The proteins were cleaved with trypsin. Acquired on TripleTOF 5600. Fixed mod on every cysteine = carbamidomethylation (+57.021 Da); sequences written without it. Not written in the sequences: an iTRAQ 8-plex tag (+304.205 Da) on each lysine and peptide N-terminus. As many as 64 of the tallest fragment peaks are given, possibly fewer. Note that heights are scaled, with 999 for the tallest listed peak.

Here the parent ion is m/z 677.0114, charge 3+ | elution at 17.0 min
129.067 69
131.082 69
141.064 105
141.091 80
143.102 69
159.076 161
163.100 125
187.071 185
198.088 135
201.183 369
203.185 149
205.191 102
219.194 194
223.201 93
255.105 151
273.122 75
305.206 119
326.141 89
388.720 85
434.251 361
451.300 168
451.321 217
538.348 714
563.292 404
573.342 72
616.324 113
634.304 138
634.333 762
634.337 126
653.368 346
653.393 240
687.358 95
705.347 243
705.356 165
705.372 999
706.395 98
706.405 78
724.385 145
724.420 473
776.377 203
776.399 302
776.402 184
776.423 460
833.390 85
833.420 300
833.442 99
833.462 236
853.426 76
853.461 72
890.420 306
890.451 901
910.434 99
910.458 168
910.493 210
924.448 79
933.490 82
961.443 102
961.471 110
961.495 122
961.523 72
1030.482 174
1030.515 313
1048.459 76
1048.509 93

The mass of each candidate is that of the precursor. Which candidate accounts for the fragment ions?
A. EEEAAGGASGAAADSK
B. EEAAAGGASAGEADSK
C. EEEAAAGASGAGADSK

Option B.

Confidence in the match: 99%
Peaks accounted for: 705.372 b4 | 890.451 b7 | 634.333 b3 | 538.348 y2 | 724.420 y4 | 563.292 b2 | 434.251 b1 | 653.368 y3 | 1030.515 b9-H2O | 833.420 b6 | 451.321 y1 | 910.493 y6 | 187.071 GE internal | 776.402 b5 | 159.076 AS internal | 961.495 b8 | 616.324 b3-H2O | 141.064 AS-H2O internal | 687.358 b4-H2O | 1048.509 b9 | 933.490 a8 | 706.405 y4-H2O | 853.461 y5 | 131.082 AS-CO internal